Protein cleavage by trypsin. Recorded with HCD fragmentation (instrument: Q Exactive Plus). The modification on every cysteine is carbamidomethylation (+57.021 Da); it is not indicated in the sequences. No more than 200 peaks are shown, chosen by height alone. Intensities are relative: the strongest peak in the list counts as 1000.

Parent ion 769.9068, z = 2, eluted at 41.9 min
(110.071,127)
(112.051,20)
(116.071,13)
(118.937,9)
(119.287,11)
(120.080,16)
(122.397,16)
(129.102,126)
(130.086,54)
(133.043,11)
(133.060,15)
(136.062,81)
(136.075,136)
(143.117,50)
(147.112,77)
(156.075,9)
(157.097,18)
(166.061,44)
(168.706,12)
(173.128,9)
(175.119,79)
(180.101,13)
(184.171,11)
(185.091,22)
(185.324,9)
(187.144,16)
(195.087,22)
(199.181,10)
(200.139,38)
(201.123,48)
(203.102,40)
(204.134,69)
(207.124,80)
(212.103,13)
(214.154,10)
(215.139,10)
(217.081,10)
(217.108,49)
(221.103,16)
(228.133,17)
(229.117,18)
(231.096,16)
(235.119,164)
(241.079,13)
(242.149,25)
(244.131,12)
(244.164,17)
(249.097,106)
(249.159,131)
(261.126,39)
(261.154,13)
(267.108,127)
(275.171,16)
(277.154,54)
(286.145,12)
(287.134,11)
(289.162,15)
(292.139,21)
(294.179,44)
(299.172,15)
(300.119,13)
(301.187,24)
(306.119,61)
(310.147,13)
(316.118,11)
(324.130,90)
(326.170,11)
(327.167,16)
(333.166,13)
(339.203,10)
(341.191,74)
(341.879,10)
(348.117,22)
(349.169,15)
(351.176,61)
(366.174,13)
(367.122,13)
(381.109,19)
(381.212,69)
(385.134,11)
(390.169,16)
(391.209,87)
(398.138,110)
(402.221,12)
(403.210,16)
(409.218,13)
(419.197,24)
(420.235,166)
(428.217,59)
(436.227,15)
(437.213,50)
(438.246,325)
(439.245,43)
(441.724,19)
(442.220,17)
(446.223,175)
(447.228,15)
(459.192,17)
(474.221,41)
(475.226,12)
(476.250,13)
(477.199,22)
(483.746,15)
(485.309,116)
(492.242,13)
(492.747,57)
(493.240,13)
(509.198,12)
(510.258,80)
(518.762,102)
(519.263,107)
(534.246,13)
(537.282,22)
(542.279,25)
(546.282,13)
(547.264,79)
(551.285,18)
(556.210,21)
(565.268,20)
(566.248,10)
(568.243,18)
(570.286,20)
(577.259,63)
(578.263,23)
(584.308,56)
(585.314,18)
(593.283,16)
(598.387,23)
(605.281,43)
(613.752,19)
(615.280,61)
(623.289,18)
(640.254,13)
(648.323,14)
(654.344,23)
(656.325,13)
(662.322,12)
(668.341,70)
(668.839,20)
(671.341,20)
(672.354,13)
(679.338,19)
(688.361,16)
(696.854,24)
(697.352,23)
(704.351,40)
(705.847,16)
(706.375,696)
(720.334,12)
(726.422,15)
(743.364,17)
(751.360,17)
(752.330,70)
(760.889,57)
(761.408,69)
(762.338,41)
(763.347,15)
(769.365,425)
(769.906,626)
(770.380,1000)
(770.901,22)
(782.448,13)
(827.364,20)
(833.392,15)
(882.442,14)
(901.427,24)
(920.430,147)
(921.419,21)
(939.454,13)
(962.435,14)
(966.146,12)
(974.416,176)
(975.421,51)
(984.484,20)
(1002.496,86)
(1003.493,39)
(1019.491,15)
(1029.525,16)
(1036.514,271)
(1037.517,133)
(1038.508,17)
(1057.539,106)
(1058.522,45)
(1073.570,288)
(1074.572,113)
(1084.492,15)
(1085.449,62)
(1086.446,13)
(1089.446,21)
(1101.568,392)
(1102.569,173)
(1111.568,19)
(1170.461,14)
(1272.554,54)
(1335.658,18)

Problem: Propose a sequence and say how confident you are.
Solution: SPSRPFQTTVPHGK 0.99

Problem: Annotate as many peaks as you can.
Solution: [(147.112, "y1"), (204.134, "y2"), (341.191, "y3"), (438.246, "y4"), (185.091, "b2"), (428.217, "b4"), (1002.496, "b9"), (1101.568, "b10"), (551.285, "b10^2"), (1335.658, "b12"), (668.341, "b12^2"), (696.854, "b13^2"), (129.102, "y1-H2O"), (130.086, "y1-NH3"), (420.235, "y4-H2O"), (442.220, "b8-H2O^2"), (984.484, "b9-H2O"), (492.747, "b9-H2O^2"), (542.279, "b10-H2O^2"), (157.097, "a2"), (244.131, "a3"), (1073.570, "a10"), (760.889, "precursor-H2O^2"), (769.906, "precursor^2"), (292.139, "internal PHG"), (391.209, "internal VPHG"), (585.314, "internal PSRPF"), (110.071, "imm H"), (120.080, "imm F"), (439.245, "y4 iso1"), (668.839, "b12^2 iso1"), (697.352, "b13^2 iso1"), (1003.493, "b9 iso1"), (1074.572, "a10 iso1"), (1102.569, "b10 iso1")]

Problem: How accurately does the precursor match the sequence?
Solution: The m/z should be 769.9073 in theory, so the error is -0.7 ppm.

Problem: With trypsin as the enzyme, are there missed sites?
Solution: The peptide contains none.

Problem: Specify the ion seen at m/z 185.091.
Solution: It is b2 at m/z 185.091: the first 2 residues (SP), charge 1+.

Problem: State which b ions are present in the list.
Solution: b2, b4, b9, b10, b12 and b13.